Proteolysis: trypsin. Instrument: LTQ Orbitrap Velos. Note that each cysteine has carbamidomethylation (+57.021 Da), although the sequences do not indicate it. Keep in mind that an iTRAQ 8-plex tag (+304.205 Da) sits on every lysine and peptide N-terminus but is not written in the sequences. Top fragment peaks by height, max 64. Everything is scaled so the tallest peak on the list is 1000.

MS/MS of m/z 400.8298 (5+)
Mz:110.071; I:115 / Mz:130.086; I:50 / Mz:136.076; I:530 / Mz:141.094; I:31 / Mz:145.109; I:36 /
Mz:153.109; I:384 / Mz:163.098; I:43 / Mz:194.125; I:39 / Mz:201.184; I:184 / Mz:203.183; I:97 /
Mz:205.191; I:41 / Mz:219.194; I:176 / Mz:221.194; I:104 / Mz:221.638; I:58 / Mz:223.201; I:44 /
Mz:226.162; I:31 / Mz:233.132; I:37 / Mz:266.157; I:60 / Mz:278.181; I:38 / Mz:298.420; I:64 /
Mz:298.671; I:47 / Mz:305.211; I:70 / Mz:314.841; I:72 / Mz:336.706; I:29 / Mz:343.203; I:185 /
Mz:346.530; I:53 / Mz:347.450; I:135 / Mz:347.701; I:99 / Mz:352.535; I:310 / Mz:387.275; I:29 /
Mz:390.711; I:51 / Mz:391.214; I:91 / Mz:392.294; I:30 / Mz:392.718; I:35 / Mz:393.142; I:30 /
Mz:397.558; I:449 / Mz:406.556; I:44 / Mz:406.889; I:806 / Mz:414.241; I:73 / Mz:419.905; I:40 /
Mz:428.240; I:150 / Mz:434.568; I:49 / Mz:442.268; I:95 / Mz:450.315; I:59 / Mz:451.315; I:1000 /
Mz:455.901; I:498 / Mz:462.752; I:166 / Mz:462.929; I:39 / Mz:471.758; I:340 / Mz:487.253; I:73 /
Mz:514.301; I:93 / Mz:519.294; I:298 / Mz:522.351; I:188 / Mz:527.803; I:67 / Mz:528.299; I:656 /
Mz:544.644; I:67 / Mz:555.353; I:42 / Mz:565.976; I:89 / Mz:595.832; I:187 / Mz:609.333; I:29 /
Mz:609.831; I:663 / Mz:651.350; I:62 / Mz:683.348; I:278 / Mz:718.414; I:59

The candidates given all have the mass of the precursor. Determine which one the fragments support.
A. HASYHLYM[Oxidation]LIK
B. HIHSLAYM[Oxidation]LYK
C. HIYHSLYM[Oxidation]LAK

Final answer: C, HIYHSLYM[Oxidation]LAK. Matched b and y fragment ions: 4 for A, 8 for B and 17 for C.

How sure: confident
Explained peaks:
451.315 → y1
226.162 → y1(2+)
522.351 → y2
442.268 → b1
221.638 → b1(2+)
555.353 → b2
278.181 → b2(2+)
718.414 → b3
428.240 → b4(2+)
471.758 → b5(2+)
314.841 → b5(3+)
528.299 → b6(2+)
352.535 → b6(3+)
609.831 → b7(2+)
406.889 → b7(3+)
683.348 → b8(2+)
455.901 → b8(3+)
462.752 → b5-H2O(2+)
519.294 → b6-H2O(2+)
110.071 → imm(H)
136.076 → imm(Y)
305.211 → whole tag